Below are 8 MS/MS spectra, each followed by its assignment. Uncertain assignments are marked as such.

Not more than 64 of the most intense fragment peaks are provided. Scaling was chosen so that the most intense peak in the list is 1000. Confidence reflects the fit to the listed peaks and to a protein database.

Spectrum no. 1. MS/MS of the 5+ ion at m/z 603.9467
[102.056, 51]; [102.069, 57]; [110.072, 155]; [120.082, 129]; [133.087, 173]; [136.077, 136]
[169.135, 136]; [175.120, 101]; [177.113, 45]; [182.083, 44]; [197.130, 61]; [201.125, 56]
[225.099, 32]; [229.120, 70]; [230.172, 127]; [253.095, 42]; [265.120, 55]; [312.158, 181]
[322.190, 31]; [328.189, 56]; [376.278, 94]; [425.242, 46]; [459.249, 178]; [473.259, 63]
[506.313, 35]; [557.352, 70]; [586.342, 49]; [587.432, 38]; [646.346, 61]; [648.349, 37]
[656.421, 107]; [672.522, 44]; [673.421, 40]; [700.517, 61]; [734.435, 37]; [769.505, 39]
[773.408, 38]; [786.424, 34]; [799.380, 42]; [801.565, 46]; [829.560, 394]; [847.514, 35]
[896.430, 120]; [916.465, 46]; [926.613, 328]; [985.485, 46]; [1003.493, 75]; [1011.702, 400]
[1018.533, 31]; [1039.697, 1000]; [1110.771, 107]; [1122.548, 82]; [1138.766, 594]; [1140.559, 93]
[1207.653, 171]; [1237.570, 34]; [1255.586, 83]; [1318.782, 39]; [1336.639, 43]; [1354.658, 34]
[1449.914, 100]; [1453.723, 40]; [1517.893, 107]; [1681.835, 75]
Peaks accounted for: none made
Putative IDs: no reliable match
Measured neutral mass: 3014.697 Da

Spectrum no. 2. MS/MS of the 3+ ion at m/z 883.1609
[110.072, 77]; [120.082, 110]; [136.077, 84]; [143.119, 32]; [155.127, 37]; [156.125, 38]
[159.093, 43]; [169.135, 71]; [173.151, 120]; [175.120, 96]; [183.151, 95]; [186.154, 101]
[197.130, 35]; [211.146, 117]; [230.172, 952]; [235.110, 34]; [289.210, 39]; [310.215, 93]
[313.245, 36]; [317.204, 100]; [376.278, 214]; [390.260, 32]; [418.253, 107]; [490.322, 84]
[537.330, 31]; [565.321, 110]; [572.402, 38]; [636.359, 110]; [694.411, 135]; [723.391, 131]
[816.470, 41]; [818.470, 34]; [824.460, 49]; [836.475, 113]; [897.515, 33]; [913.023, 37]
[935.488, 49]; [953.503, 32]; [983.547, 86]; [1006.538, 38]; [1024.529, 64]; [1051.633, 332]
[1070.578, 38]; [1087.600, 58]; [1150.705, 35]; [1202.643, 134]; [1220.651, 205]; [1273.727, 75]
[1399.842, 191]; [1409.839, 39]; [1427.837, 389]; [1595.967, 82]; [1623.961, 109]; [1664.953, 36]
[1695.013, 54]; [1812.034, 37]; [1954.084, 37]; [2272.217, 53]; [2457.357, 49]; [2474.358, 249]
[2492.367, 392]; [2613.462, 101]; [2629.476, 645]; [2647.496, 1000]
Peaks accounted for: none made
Putative IDs: unassigned
Measured neutral mass: 2646.461 Da

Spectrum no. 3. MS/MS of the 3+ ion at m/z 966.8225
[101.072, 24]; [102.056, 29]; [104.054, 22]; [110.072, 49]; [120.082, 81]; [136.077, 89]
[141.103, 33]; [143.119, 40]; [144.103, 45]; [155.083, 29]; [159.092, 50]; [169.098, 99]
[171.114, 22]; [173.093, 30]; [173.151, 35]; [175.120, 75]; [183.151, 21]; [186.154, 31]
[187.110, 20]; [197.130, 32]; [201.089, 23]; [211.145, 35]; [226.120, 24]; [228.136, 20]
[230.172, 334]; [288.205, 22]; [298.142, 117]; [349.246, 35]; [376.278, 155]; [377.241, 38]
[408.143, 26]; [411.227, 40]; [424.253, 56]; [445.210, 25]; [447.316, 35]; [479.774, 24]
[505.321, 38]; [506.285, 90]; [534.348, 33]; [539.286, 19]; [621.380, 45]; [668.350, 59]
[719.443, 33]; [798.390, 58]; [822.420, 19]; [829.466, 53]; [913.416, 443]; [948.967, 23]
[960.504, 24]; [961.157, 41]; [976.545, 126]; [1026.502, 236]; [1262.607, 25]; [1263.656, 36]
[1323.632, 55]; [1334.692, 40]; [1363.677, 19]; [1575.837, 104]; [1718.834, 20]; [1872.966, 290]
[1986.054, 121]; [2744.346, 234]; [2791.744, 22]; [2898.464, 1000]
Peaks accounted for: y1 at 376.278, y2 at 505.321, y4++ at 424.253, y5 at 976.545, y8 at 1263.656, y9 at 1334.692, y11 at 1575.837, y14 at 1872.966, y15 at 1986.054, b1 at 377.241, b2 at 506.285, b4 at 798.390, b5 at 913.416, b6 at 1026.502, b9 at 1323.632, y5-H2O++ at 479.774, a1 at 349.246, prec-NH3+++ at 961.157, prec at 2898.464, int PA-CO at 141.103, int AT-H2O at 155.083, int PA at 169.098, int AT at 173.093, int IP-CO at 183.151, int AE at 201.089, int IP at 211.145, int PAE at 298.142, int YQ[Deamidated]D at 408.143, int IPAE at 411.227, int PAELQ at 539.286, imm Q at 101.072, imm E at 102.056, imm F at 120.082, imm Y at 136.077, imm W at 159.092, intact tag at 230.172
Putative IDs:
1. [TMT6plex]-FEYQ[Deamidated]DIPAELQATADEWREK[TMT6plex] (confidence 98%)
Chemical formula: C125[13C]8H198N28[15N]2O42; Bond coverage: 12 of 19; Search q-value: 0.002; Taxon: Cupriavidus necator; Measured neutral mass: 2897.446 Da

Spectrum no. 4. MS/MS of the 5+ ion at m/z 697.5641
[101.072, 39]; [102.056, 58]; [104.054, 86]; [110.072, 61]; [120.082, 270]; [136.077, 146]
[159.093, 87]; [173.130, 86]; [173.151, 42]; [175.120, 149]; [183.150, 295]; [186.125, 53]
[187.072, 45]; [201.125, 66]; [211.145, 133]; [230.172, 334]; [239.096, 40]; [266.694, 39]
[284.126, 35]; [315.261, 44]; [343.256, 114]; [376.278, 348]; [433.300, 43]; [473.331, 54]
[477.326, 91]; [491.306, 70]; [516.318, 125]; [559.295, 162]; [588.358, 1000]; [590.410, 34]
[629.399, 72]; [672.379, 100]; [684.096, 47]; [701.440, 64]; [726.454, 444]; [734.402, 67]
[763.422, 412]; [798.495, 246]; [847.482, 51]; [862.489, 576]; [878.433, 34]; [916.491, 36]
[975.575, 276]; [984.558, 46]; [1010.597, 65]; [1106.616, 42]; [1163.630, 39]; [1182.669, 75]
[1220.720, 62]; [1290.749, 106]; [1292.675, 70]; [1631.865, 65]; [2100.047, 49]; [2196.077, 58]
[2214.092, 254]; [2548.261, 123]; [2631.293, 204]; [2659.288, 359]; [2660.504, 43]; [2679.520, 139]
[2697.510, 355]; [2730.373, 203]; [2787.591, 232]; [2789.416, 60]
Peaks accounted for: none made
Putative IDs: unknown
Measured neutral mass: 3482.784 Da

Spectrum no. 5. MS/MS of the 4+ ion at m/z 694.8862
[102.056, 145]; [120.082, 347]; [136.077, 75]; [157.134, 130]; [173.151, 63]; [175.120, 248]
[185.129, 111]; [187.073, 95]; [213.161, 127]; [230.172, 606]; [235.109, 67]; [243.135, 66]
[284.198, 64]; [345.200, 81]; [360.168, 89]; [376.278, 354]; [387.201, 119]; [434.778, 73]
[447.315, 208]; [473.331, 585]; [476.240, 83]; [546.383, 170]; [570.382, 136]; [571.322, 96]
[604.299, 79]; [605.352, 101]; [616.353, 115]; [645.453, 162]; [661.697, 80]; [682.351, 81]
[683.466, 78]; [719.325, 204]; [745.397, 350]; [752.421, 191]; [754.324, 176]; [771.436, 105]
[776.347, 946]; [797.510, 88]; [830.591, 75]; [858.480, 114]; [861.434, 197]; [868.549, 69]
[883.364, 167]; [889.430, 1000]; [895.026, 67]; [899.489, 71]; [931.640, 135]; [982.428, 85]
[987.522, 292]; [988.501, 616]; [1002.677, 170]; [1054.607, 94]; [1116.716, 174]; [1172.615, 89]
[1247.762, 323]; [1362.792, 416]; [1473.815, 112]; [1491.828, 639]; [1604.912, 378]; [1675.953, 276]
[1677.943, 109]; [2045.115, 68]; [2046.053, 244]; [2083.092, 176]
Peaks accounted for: y1 at 376.278, y2 at 473.331, y3 at 830.591, y4 at 931.640, y5 at 1002.677, y6 at 1116.716, y7 at 1247.762, y8 at 1362.792, y9 at 1491.828, y10 at 1604.912, y11 at 1675.953, y12++ at 895.026, b1 at 345.200, b2 at 476.240, b3 at 604.299, b4 at 719.325, b5 at 776.347, b6 at 889.430, b7 at 988.501, b9 at 1172.615, y9-H2O at 1473.815, a6 at 861.434, int LA-CO at 157.134, int LA at 185.129, int IV at 213.161, int IE at 243.135, int VLA at 284.198, imm E at 102.056, intact tag at 230.172
Putative IDs:
1. [TMT6plex]-DMQN[Deamidated]GIVLAIEDMNATK[TMT6plex]PK[TMT6plex] (confidence 98%)
Chemical formula: C112[13C]12H209N26[15N]3O37S2; Bond coverage: 18 of 18; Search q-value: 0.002; Taxon: Cupriavidus necator; Measured neutral mass: 2775.516 Da

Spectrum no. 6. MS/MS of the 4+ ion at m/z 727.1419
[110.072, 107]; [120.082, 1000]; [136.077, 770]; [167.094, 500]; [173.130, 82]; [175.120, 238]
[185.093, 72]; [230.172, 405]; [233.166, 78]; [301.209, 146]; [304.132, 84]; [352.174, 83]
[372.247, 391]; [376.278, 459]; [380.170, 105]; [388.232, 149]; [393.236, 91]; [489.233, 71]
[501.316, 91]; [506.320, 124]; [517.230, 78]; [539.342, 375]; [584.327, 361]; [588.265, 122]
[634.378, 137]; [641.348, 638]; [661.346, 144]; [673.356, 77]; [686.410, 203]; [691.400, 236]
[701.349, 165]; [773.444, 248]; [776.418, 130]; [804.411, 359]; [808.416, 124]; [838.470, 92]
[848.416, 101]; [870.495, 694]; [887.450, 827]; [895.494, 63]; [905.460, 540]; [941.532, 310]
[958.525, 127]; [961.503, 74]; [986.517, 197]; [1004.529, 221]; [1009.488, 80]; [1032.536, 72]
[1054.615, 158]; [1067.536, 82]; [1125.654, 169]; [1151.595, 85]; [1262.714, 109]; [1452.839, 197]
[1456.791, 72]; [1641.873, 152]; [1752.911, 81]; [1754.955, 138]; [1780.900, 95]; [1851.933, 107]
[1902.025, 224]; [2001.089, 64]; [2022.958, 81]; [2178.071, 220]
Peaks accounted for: y1 at 376.278, y2 at 539.342, y3 at 686.410, y4 at 773.444, y5 at 870.495, y6 at 941.532, y7 at 1054.615, y8 at 1125.654, y9 at 1262.714, y10 at 1456.791, y13 at 1641.873, y14 at 1754.955, y15 at 1902.025, y16 at 2001.089, b1 at 301.209, b2 at 372.247, b4 at 584.327, b5 at 641.348, b6 at 804.411, b7 at 905.460, b8 at 1004.529, b9 at 1151.595, b15 at 1780.900, b16 at 1851.933, b7-H2O at 887.450, b8-H2O at 986.517, a6 at 776.418, a15 at 1752.911, int PS at 185.093, int GGAH[Carbamidomethyl] at 380.170, imm H at 110.072, imm F at 120.082, imm Y at 136.077, intact tag at 230.172
Putative IDs:
1. [TMT6plex]-AAPDGYTVFIGGAH[Carbamidomethyl]HAIAPSFYK[TMT6plex] (confidence 80%)
2. [TMT6plex]-AAPDGYTVFIGGAHH[Carbamidomethyl]AIAPSFYK[TMT6plex] (confidence 10%)
Positional isomers that this scan does not fully resolve.
Taxon: Cupriavidus necator; Measured neutral mass: 2904.538 Da

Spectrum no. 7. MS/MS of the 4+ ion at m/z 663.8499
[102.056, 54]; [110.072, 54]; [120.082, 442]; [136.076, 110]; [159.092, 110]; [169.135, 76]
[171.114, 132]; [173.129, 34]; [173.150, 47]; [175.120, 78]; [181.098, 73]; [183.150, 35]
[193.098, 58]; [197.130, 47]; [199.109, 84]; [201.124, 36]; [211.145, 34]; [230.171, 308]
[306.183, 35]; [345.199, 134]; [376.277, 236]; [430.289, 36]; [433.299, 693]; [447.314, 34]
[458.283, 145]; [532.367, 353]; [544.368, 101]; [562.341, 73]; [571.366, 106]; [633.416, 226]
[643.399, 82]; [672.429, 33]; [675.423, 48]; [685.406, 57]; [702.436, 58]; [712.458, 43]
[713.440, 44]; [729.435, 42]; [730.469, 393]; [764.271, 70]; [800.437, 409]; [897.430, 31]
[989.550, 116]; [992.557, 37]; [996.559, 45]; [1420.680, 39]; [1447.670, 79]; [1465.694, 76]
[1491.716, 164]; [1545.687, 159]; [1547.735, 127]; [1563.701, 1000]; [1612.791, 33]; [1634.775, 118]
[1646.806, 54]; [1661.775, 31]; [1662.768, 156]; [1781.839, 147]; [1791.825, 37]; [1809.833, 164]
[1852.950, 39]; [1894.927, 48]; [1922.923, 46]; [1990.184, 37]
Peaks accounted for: y1 at 376.277, y2 at 433.299, y3 at 532.367, y4 at 633.416, y5 at 730.469, y14 at 1852.950, b1 at 345.199, b2 at 458.283, b3 at 571.366, b4 at 685.406, b5 at 800.437, b7 at 996.559, b11 at 1563.701, b12 at 1662.768, b13 at 1809.833, b14 at 1922.923, y5-H2O at 712.458, y5-NH3 at 713.440, b11-H2O at 1545.687, b13-H2O at 1791.825, a2 at 430.289, a12 at 1634.775, a13 at 1781.839, a14 at 1894.927, int PV-CO at 169.135, int PT-CO at 171.114, int TV-CO at 173.129, int PT-H2O at 181.098, int LP-CO at 183.150, int PV at 197.130, int PT at 199.109, int TV at 201.124, int LP at 211.145, int PVWNND[Cation:Ca] at 764.271, imm F at 120.082, imm W at 159.092, intact tag at 230.171
Putative IDs:
1. [TMT6plex]-DLINDPVWNNDVFLPTVGK[TMT6plex] plus a calcium ion in place of two protons (+37.947 Da), site not determined (confidence 90%)
Taxon: Cupriavidus necator; Measured neutral mass: 2651.370 Da

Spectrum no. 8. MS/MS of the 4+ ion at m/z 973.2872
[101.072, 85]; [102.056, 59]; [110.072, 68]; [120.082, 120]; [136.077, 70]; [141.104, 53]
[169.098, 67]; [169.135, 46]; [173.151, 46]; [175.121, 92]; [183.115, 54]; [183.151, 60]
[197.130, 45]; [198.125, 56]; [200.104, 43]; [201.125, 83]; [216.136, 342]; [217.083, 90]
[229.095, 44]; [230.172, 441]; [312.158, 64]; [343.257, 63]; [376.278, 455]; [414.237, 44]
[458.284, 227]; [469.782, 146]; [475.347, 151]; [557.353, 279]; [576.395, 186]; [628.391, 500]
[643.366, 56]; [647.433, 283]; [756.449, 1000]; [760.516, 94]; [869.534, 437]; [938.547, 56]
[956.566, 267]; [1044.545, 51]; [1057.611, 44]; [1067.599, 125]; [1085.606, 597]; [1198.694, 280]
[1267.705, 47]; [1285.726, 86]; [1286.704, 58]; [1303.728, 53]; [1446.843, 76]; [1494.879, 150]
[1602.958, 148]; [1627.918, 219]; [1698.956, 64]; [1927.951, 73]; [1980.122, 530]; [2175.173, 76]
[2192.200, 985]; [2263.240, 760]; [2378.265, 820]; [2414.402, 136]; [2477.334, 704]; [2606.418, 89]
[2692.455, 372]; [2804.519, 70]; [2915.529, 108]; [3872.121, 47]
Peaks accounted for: y1 at 376.278, y2 at 475.347, y3 at 576.395, y4 at 647.433, y5 at 760.516, y13 at 1602.958, y16 at 1980.122, y18 at 2192.200, y19 at 2263.240, y20 at 2378.265, y21 at 2477.334, b13 at 1627.918, b14 at 1698.956, y18-NH3 at 2175.173, b12-H2O at 1494.879, a2 at 201.125, int AP-CO at 141.104, int AP at 169.098, int AQ at 200.104, int SE at 217.083, imm Q at 101.072, imm E at 102.056, imm F at 120.082, imm Y at 136.077, intact tag at 230.172
Putative IDs:
1. LDVAQISEISK[TMT6plex]VDAPDTFERPIYAGNAIATVK[TMT6plex] (confidence 90%)
Chemical formula: C169[13C]8H287N41[15N]2O54; Bond coverage: 11 of 31; Taxon: Cupriavidus necator; Measured neutral mass: 3889.120 Da

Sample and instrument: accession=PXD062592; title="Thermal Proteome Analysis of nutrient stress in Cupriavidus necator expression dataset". The material is from Cupriavidus necator H16. The enzyme used for digestion was trypsin. The spectra were recorded on Q Exactive. Fragment peaks have been charge-reduced to 1+ wherever their charge could be determined.